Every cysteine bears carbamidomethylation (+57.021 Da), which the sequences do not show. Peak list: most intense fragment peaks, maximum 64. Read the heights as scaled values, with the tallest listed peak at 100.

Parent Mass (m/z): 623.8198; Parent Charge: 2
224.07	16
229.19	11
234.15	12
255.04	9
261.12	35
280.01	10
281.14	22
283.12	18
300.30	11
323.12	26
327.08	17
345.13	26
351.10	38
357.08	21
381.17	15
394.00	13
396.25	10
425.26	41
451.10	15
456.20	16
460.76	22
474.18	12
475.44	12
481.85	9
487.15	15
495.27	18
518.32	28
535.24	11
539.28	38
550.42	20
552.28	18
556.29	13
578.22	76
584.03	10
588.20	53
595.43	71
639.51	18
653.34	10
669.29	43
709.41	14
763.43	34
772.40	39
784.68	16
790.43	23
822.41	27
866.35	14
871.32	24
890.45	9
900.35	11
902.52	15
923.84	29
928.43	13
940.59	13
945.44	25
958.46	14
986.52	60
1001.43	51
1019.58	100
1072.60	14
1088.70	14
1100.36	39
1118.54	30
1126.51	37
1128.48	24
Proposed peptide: KVEQALSDDNK (prob. 99%)
Share of listed intensity explained: 32% | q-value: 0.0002 | Measured neutral mass: 1245.625 Da
Peak identities: 261.12 is y2; 357.08 is b3; 474.18 is y4-17; 539.28 is b5-17; 556.29 is b5; 578.22 is y5; 669.29 is b6; 871.32 is b8; 890.45 is y8; 986.52 is b9; 1019.58 is y9; 1100.36 is b10; 1118.54 is y10

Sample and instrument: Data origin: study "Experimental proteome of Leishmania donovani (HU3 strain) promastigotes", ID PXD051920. This sample is of Leishmania donovani origin. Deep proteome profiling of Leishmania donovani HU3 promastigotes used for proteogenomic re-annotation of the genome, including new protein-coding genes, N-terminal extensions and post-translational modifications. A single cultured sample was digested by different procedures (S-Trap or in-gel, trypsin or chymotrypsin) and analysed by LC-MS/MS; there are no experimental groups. Recorded for this sample: strain: HU3; material: promastigote cells; time: mid-logarithmic growth phase; medium: RPMI with 10% fetal bovine serum and hemin. The proteins underwent trypsin digestion. Instrument used: LTQ Orbitrap Velos. Fragment masses are of low resolution, good to about 0.5 m/z.